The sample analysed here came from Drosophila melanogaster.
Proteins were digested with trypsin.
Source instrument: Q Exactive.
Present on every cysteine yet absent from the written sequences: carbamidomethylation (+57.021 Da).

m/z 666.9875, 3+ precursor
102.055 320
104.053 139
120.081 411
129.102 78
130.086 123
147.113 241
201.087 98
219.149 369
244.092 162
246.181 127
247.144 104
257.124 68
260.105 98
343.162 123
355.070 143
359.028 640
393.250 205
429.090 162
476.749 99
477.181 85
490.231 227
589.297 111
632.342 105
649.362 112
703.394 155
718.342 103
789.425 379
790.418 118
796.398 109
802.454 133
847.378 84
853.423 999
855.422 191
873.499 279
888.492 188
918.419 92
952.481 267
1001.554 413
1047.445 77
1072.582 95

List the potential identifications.
FVNEVEEAEVGM[+15.9949]QQFVK, probability 0.99

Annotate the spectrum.
147.11 -> y1 +K, 246.18 -> y2 +V, 393.25 -> y3 +F, 649.36 -> y5 +QQ, 796.40 -> y6 +M[+15.9949], 853.42 -> y7 +G, 952.48 -> y8 +V, 476.75 -> y8²⁺, 247.14 -> b2 +FV, 490.23 -> b4 +NE, 589.30 -> b5 +V, 718.34 -> b6 +E, 847.38 -> b7 +E, 918.42 -> b8 +A, 129.10 -> y1-H2O, 130.09 -> y1-NH3, 632.34 -> y5-NH3, 789.43 -> y7-CH4SO, 888.49 -> y8-CH4SO, 219.15 -> a2, 201.09 -> int. EA, 244.09 -> int. NE, 257.12 -> int. QQ, 343.16 -> int. VNE, 102.06 -> imm. E, 104.05 -> imm. M, 120.08 -> imm. F

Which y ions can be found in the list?
y1, y2, y3, y5, y6, y7 and y8.

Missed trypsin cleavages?
Missed cleavages: none.

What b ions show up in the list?
b2, b4, b5, b6, b7 and b8.

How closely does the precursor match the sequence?
Compared with the calculated m/z (666.9874), the error amounts to +0.1 ppm.